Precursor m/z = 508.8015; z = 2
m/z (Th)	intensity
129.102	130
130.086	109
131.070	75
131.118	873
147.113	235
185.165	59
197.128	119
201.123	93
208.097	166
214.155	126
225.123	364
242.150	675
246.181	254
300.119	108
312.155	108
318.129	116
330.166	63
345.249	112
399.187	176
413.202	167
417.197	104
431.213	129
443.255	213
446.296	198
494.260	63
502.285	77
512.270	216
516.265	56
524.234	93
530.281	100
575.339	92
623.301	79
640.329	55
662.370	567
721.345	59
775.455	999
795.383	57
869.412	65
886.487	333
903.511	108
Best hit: LQLSETVVK
Match probability: 99%
Lower-ranked matches: none close
Modified residues: none; Formula: C45H81N11O15; Calculated mass: 1015.5914 Da; Mass error: -2.9 ppm; Explained intensity: 67%; Species: Marchantia polymorpha; Order not shown by the fragments: none
Identified fragments:
y1-H2O: 129.102
y1-NH3: 130.086
y1: 147.113
int LS: 201.123
a2: 214.155
b2-NH3: 225.123
b2: 242.150
y2: 246.181
int SET-H2O: 300.119
int LSE-H2O: 312.155
int SET: 318.129
int LSE: 330.166
y3: 345.249
int SETV: 417.197
int LSET: 431.213
y8-H2O 2+: 443.255
y4: 446.296
y5: 575.339
y6: 662.370
y7: 775.455
y8-NH3: 886.487
y8: 903.511

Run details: The sample is from Marchantia polymorpha. Cleaved with trypsin. For these measurements the instrument was Orbitrap Exploris 480 and fragmentation was done by HCD.